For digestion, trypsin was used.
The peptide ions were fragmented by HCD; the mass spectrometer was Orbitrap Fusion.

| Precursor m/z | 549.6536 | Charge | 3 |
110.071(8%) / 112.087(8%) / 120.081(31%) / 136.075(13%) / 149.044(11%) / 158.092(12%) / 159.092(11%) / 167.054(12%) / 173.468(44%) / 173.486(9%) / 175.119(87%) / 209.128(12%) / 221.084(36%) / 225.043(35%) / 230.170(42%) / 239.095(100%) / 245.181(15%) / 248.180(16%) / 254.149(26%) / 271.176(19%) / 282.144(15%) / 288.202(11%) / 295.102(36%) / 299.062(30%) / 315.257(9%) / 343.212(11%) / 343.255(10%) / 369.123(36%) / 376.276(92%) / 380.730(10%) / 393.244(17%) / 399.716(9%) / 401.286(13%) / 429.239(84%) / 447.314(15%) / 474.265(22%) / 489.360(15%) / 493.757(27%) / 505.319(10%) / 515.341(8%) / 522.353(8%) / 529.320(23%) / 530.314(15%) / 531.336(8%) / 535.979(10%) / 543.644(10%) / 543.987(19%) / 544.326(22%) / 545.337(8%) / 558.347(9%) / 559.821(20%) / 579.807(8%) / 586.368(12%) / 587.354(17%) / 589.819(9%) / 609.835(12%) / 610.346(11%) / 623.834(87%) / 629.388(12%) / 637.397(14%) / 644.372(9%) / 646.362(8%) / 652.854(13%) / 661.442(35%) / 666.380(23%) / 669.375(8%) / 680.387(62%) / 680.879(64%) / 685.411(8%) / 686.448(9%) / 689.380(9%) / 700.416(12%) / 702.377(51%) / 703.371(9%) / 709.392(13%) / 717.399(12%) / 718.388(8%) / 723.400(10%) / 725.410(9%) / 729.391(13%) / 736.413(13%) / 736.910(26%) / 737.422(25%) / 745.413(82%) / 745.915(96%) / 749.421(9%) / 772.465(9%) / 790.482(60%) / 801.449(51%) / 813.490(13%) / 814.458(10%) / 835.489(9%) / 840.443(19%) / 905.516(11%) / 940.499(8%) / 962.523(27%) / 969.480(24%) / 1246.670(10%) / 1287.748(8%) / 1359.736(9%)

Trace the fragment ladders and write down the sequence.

Converting the precursor at m/z 549.6536 (3+) to neutral mass gives 1645.939 Da.

y series (read from the C-terminus; start 19.018, water plus a proton):
y1 175.119: +156.101 = R
y2 288.202: +113.083 = L/I
y3 401.286: +113.084 = L/I
y5 661.442: +260.156 = perhaps F + L/I (order unknown)
y6 790.482: +129.040 = E
y7 905.516: +115.034 = D
y8 962.523: +57.007 = G
Last y ion to MH+: 684.42 = a gap that this step does not resolve

The b ions, taken from the N-terminus, build up from a proton (1.007):
b1 343.255: +342.248 = L/I with the terminal +229.16
b ion 529.320: +186.065 = perhaps W, or A + D, or E + G (order unknown)
b ion 685.411: +156.091 = R
b ion 1246.670: +561.259 = a gap that this step does not resolve
b ion 1359.736: +113.066 = L/I
From the final b ion to the full peptide (MH+, water subtracted): 269.20 = perhaps L/I + R (order unknown)

Combined: (tmt)-L[gap 186.065]RGDE[gap 260.156]LLR. These steps give only the mass of each gap. Read L as L or I.

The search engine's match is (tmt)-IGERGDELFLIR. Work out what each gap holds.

- GE: calculated 186.064, observed 186.065
- LF: calculated 260.152, observed 260.156
Total: 1645.935 Da calculated, 1645.939 Da from the precursor.

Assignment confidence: 0.99
Matched peaks: 175.12 -> y(1), 288.20 -> y(2), 401.29 -> y(3), 661.44 -> y(5), 790.48 -> y(6), 905.52 -> y(7), 962.52 -> y(8), 559.82 -> y(9) 2+, 652.85 -> y(11) 2+, 343.26 -> b(1), 529.32 -> b(3), 685.41 -> b(4), 343.21 -> b(4) 2+, 429.24 -> b(6) 2+, 493.76 -> b(7) 2+, 1246.67 -> b(9), 623.83 -> b(9) 2+, 1359.74 -> b(10), 680.39 -> b(10) 2+, 736.91 -> b(11) 2+, 158.09 -> y(1)-NH3, 271.18 -> y(2)-NH3, 531.34 -> y(4)-NH3, 772.47 -> y(6)-H2O, 725.41 -> b(5)-NH3, 840.44 -> b(6)-NH3, 969.48 -> b(7)-NH3, 315.26 -> a(1), 543.64 -> precursor-H2O 3+, 543.99 -> precursor-NH3 3+, 112.09 -> R-NH3 immonium, 120.08 -> F immonium, 230.17 -> tag ion, 544.33 -> precursor-NH3 3+ M+1